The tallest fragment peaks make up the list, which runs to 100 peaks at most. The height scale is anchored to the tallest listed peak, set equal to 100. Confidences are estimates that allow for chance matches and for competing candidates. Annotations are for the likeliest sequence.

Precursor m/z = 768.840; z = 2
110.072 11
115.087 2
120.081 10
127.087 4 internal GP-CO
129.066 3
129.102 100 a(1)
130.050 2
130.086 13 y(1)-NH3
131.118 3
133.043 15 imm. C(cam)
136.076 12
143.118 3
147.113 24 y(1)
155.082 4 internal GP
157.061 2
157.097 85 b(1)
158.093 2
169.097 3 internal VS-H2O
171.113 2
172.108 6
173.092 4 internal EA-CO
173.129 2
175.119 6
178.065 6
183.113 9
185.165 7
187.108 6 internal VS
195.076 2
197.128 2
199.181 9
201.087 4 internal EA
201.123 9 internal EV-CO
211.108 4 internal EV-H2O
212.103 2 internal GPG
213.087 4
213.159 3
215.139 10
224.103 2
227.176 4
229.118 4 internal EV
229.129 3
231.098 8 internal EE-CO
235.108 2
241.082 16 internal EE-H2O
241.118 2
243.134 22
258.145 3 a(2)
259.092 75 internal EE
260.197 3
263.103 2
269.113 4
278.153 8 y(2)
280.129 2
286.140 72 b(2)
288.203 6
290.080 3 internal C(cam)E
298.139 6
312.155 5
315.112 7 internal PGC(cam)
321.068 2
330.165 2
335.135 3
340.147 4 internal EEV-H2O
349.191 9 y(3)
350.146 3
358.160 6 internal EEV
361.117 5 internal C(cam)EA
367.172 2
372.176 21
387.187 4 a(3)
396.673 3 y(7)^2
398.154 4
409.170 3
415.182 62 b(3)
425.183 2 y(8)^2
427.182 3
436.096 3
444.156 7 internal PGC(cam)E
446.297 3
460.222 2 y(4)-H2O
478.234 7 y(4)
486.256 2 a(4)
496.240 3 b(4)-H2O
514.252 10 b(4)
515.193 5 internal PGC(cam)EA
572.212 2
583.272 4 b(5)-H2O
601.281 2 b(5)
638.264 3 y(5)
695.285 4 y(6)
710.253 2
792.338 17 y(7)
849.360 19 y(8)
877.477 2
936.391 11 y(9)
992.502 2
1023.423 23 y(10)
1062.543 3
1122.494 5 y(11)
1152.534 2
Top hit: (carb)-IEEVSSGPGC(cam)EAMK (prob. 0.85) or anything else (prob. 0.15)
PTMs: carbamylation on the N-terminus and carbamidomethylation on C10; Elemental formula: C61H101N17O25S2; Explained intensity: 74%; Cleavages seen: 13 of 13; Stretches of unproven order: none

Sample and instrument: Protein cleavage by trypsin. Tandem mass spectra were obtained on Q Exactive by means of HCD fragmentation.